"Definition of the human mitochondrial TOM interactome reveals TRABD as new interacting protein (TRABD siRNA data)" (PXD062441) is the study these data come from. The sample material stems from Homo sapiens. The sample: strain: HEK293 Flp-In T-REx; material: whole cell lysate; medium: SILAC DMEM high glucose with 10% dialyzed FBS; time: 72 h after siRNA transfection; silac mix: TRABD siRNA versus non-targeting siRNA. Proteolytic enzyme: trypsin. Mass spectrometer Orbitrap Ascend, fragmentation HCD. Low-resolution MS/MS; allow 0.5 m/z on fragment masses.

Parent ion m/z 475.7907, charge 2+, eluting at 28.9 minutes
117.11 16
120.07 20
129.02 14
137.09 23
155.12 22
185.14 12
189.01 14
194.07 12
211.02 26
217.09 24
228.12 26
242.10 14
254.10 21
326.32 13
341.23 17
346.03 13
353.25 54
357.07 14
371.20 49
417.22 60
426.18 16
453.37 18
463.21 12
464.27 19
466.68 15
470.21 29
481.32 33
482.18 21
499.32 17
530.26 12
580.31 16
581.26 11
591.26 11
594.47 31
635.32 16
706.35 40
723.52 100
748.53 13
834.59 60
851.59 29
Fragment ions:
137.09 y1-18
155.12 y1
211.02 b2-17
228.12 b2
254.10 y2
353.25 y3
357.07 b3
417.22 y7-18(2+)
426.18 y7(2+)
464.27 y4-17
466.68 parent-18(2+)
470.21 b4
481.32 y4
580.31 b5-18
594.47 y5
723.52 y6
851.59 y7
Suggested sequence: VQEIQVVK[+8.0142] (0.99)
PTMs: a heavy SILAC label on K8
Molecular formula: C36[13C]6H75N9[15N]2O13
Calculated monoisotopic mass: 949.5688 Da
Mass error: -2.0 ppm
Cleavages seen: 7 of 7
Source protein: Large ribosomal subunit protein bL19m (MRPL19, P49406)
Location: 171-178
Residues whose order the peaks leave open: none